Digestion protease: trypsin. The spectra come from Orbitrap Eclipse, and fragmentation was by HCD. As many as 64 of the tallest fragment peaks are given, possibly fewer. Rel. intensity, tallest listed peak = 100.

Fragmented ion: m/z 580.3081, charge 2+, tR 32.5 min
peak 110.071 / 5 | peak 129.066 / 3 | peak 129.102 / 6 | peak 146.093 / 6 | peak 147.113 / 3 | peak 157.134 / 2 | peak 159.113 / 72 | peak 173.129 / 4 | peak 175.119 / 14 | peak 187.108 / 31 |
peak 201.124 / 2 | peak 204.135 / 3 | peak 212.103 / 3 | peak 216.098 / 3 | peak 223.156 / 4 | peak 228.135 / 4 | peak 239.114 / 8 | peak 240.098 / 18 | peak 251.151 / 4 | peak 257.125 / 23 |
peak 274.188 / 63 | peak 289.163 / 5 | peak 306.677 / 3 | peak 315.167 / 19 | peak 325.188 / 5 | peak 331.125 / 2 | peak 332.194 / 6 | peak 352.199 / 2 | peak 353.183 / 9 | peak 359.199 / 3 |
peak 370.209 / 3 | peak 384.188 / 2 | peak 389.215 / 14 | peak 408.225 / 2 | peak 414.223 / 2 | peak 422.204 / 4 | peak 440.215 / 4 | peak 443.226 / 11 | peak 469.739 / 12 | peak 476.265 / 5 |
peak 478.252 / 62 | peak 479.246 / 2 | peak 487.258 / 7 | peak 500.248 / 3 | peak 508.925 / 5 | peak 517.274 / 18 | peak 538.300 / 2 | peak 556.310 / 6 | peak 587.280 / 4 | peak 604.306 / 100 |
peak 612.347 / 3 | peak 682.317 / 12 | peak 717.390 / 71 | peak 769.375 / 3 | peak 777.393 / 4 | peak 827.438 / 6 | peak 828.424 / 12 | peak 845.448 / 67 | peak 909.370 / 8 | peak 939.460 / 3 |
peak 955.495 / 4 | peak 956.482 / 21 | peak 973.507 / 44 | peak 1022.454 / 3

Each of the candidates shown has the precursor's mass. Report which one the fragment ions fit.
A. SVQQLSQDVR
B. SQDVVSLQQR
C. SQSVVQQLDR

SVQQLSQDVR, option A.

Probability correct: 0.99
Labelled peaks:
y1	175.12
y2	274.19
y3	389.22
y4	517.27
y5	604.31
y6	717.39
y6 2+	359.20
y7	845.45
y8	973.51
y8 2+	487.26
b2	187.11
b3	315.17
b4	443.23
b5	556.31
y4-NH3	500.25
y5-NH3	587.28
y7-H2O	827.44
y7-NH3	828.42
y7-H2O 2+	414.22
y8-H2O	955.50
y8-NH3	956.48
y8-H2O 2+	478.25
b5-H2O	538.30
a2	159.11
int LS-CO	173.13
int LS	201.12
int SQ	216.10
int VQ	228.14
int QQ	257.13
int SQD	331.13
int QQL	370.21